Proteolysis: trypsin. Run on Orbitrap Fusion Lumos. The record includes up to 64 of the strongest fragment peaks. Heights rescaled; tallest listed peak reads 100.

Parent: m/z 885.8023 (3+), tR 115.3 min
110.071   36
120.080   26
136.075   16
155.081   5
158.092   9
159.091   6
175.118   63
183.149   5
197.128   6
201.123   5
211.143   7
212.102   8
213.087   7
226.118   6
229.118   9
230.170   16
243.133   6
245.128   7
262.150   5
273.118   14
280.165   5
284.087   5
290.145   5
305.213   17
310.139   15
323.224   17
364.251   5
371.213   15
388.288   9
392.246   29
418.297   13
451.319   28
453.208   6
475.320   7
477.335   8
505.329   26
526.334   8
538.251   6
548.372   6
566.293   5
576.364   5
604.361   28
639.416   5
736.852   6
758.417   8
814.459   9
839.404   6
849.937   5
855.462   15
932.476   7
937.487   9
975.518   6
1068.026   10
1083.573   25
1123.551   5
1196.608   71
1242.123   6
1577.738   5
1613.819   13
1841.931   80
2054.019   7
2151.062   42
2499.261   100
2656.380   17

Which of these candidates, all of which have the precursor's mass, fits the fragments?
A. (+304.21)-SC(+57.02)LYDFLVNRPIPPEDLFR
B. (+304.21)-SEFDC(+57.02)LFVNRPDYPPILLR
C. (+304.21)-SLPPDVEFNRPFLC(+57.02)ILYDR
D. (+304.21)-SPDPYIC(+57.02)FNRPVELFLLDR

Option C, (+304.21)-SLPPDVEFNRPFLC(+57.02)ILYDR. Count the b and y ions that match: 3 for A, 2 for B, 13 for C and 3 for D.

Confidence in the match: confident
Assigned peaks: 120.08 [F immonium], 136.08 [Y immonium], 158.09 [y1-NH3], 175.12 [y1], 183.15 [internal LP-CO], 201.12 [internal VE-CO], 211.14 [internal LP], 213.09 [internal PD], 229.12 [internal VE], 245.13 [internal PF], 273.12 [y2-NH3], 290.15 [y2], 305.21 [whole tag], 310.14 [internal PPD], 364.25 [a1], 392.25 [b1], 453.21 [y3], 477.34 [a2], 505.33 [b2], 538.25 [internal PPDVE], 566.29 [y4], 814.46 [b5], 839.40 [y6], 1196.61 [y9], 1613.82 [y12], 1841.93 [y14], 2054.02 [y16], 2151.06 [y17]